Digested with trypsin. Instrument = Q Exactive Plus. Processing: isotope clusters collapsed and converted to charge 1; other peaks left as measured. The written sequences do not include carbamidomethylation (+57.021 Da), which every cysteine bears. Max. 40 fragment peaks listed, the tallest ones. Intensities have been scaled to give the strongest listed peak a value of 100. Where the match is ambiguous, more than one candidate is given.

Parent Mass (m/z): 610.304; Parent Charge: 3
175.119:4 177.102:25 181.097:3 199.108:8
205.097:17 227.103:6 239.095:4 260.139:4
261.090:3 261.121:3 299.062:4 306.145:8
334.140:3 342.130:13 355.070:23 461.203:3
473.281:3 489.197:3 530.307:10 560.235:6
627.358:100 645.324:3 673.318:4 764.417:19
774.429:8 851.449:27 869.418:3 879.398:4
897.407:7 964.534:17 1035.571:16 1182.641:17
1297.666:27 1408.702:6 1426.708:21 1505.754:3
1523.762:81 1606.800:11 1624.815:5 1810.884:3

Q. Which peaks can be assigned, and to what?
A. 175.119 is y(1) +R; 473.281 is y(5); 530.307 is y(6) +G; 627.358 is y(7) +P; 764.417 is y(8) +H; 851.449 is y(9) +S; 964.534 is y(10) +L; 1035.571 is y(11) +A; 1182.641 is y(12) +F; 1297.666 is y(13) +D; 1426.708 is y(14) +E; 1523.762 is y(15) +P; 1624.815 is y(16) +T; 205.097 is b(2) +GF; 306.145 is b(3) +T; 1408.702 is y(14)-H2O; 1505.754 is y(15)-H2O; 1606.800 is y(16)-H2O; 177.102 is a(2); 181.097 is int. TP-H2O; 199.108 is int. TP; 227.103 is int. PE; 334.140 is int. DFA; 342.130 is int. PED; 489.197 is int. PEDF; 560.235 is int. PEDFA; 673.318 is int. PEDFAL

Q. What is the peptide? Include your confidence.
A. GFTPEDFALSHPGGALGR [secure]

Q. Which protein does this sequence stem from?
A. Arabinose 5-phosphate isomerase (WP5S18C02_43870, A0A6S5JRB7), residues 183 to 200 (not unique: other genes encoding it, 7).

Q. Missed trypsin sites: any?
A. None present.

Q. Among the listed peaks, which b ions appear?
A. b2 and b3.

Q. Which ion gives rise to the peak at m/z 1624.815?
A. At m/z 1624.815 the ion is y(16), which denotes the last 16 residues (TPEDFALSHPGGALGR), charge 1+.